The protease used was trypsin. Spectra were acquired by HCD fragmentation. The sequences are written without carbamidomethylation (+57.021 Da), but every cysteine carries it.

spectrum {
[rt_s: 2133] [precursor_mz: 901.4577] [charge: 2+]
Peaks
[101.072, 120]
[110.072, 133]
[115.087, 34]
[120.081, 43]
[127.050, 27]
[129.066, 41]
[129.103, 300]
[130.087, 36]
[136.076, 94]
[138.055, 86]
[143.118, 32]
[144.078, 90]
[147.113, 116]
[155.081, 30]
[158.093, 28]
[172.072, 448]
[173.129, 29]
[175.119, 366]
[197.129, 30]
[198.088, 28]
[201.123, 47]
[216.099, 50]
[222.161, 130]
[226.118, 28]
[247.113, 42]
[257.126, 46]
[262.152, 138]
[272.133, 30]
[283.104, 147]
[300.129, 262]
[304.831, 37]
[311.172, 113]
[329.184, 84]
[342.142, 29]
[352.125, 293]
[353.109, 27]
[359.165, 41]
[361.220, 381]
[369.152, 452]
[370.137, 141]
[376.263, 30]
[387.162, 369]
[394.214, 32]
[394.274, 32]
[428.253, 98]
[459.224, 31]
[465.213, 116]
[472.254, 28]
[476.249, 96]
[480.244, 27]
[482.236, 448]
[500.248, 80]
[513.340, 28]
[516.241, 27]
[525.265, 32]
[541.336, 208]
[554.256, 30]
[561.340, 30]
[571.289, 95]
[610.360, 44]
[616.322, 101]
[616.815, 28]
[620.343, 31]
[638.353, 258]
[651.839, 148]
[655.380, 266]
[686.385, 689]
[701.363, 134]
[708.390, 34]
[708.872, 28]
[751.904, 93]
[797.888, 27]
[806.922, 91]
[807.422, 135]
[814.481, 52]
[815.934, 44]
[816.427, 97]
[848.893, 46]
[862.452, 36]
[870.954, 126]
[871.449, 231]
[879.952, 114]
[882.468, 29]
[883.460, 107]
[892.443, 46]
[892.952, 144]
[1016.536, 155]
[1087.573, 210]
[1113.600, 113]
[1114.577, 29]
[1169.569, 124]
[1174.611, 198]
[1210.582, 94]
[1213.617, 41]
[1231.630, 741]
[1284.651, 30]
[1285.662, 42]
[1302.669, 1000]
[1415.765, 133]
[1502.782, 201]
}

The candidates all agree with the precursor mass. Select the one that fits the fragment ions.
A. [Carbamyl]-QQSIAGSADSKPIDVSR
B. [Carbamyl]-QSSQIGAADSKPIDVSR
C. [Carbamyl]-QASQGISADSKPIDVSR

A = [Carbamyl]-QQSIAGSADSKPIDVSR. Ion matches (b and y): 23 for A, 10 for B and 11 for C.

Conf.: 0.99
Peak annotations: 101.072 imm. Q, 129.066 internal AG, 144.078 a(1), 158.093 y(1)-NH3, 172.072 b(1), 173.129 internal SI-CO, 175.119 y(1), 198.088 internal QS-H2O, 201.123 internal SI, 216.099 internal QS, 262.152 y(2), 272.133 a(2), 283.104 b(2)-NH3, 300.129 b(2), 311.172 internal QSI-H2O, 329.184 internal QSI, 359.165 a(3), 361.220 y(3), 369.152 b(3)-H2O, 370.137 b(3)-NH3, 387.162 b(3), 459.224 y(4)-NH3, 472.254 a(4), 476.249 y(4), 482.236 b(4)-H2O, 500.248 b(4), 554.256 b(5)-NH3, 571.289 b(5), 616.322 y(12)++, 651.839 y(13)++, 686.385 y(6), 708.390 y(14)++, 751.904 y(15)++, 806.922 y(16)-H2O++, 807.422 y(16)-NH3++, 814.481 y(7), 815.934 y(16)++, 892.443 parent-H2O++, 892.952 parent-NH3++, 1016.536 y(9), 1087.573 y(10), 1174.611 y(11), 1213.617 y(12)-H2O, 1231.630 y(12), 1284.651 y(13)-H2O, 1285.662 y(13)-NH3, 1302.669 y(13), 1415.765 y(14), 1502.782 y(15)